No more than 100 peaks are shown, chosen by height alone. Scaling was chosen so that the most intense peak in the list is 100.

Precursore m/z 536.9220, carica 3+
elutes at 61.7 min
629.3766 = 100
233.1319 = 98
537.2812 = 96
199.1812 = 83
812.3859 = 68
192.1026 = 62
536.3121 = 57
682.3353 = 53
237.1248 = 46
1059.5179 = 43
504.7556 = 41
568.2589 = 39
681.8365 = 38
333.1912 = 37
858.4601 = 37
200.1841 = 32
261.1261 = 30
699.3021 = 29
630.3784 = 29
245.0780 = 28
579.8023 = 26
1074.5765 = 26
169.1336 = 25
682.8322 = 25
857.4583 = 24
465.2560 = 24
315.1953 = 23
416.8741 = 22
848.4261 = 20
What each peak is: [(333.1912, "y(2) +WK"), (629.3766, "y(5) +PAK"), (315.1953, "y(5)(2+)"), (1059.5179, "y(9)"), (579.8023, "y(10)(2+) +V"), (237.1248, "a(2)"), (630.3784, "y(5) M+1")]
Likeliest peptide: YTEGVDEADPAKWK
How sure: probable
Error: -1.6 ppm
Explained intensity: 24%
Cleavages seen: 4 of 13
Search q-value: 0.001
Source protein: Interferon regulatory factor 5 (Irf5, P56477)
Protein positions: 74-87
Taxon: Mus musculus
Neutral mass: 1607.744 Da
Residues whose order the peaks leave open: Y1-G4, D6-D9, P10-K12, W13-K14

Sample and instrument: The biological source of the sample is Mus musculus. Protease for the digest: trypsin. For these measurements the instrument was Orbitrap Exploris 480 and fragmentation was done by HCD.